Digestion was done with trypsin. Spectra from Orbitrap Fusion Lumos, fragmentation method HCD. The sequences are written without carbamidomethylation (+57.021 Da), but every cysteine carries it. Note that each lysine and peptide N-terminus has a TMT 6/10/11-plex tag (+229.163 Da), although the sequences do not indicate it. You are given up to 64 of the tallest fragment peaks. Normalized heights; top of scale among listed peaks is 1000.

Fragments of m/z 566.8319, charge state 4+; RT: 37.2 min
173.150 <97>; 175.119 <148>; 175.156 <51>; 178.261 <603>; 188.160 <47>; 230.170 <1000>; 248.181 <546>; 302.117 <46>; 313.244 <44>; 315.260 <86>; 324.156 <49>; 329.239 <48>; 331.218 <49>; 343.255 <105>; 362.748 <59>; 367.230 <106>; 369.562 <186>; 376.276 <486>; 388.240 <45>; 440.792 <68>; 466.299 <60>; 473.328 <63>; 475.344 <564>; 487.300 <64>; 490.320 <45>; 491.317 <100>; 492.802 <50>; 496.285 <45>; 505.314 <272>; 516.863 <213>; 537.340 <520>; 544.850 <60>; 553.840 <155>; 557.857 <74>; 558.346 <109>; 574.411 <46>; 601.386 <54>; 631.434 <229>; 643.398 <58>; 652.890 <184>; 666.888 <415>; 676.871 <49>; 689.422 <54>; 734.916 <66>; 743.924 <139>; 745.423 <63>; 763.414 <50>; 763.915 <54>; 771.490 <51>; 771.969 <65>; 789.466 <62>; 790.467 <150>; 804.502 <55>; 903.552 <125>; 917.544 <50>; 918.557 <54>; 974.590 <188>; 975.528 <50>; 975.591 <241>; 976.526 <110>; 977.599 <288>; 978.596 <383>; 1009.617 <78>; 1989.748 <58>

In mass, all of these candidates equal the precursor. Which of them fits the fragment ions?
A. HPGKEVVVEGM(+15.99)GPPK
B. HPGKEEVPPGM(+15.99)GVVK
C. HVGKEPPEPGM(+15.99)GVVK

Choice C (HVGKEPPEPGM(+15.99)GVVK).

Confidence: 99%
Assignments: 230.17 -> cleaved tag | 302.12 -> internal-PGM(+15.99) | 324.16 -> internal-EPP | 367.23 -> b1 | 369.56 -> b6(3+) | 376.28 -> y1 | 440.79 -> b4(2+) | 466.30 -> b2 | 475.34 -> y2 | 496.29 -> b10(3+) | 505.31 -> b5(2+) | 553.84 -> b6(2+) | 574.41 -> y3 | 631.43 -> y4 | 643.40 -> internal-VGKE | 666.89 -> b8(2+) | 734.92 -> b10-18(2+) | 743.92 -> b10(2+) | 771.49 -> y6-64 | 1009.62 -> b5